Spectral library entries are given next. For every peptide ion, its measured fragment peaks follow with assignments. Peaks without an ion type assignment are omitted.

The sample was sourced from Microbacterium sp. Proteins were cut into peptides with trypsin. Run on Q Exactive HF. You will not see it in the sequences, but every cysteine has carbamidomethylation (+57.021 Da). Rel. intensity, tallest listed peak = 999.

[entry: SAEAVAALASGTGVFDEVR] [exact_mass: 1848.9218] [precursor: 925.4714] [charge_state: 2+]
1. 131.082	64 "a2+"
2. 159.077	197 "b2+"
3. 175.119	186 "y1+"
4. 201.087	159 "int(AE)"
5. 229.119	44 "int(EV)"
6. 242.150	82 "int(AVA)"
7. 272.125	97 "int(AEA)"
8. 274.187	191 "y2+"
9. 288.119	219 "b3+"
10. 300.156	41 "int(EAV)"
11. 313.188	56 "int(AVAA)"
12. 341.145	180 "b4-H2O+"
13. 359.156	470 "b4+"
14. 371.191	51 "int(AEAV)"
15. 403.230	209 "y3+"
16. 440.215	127 "b5-H2O+"
17. 458.225	178 "b5+"
18. 501.226	123 "y4-NH3+"
19. 511.251	161 "b6-H2O+"
20. 518.253	68 "y4+"
21. 529.261	167 "b6+"
22. 582.289	126 "b7-H2O+"
23. 600.298	252 "b7+"
24. 665.326	139 "y5+"
25. 695.377	51 "b8-H2O+"
26. 713.384	118 "b8+"
27. 764.394	60 "y6+"
28. 784.425	64 "b9+"
29. 821.417	218 "y7+"
30. 922.463	166 "y8+"
31. 979.485	642 "y9+"
32. 1048.502	63 "y10-H2O+"
33. 1066.516	866 "y10+"
34. 1119.542	96 "y11-H2O+"
35. 1137.554	999 "y11+"
36. 1232.618	54 "y12-H2O+"
37. 1250.638	551 "y12+"
38. 1321.677	458 "y13+"
39. 1374.701	45 "y14-H2O+"
40. 1392.712	622 "y14+"
41. 1491.774	89 "y15+"
Chance of being right: 99%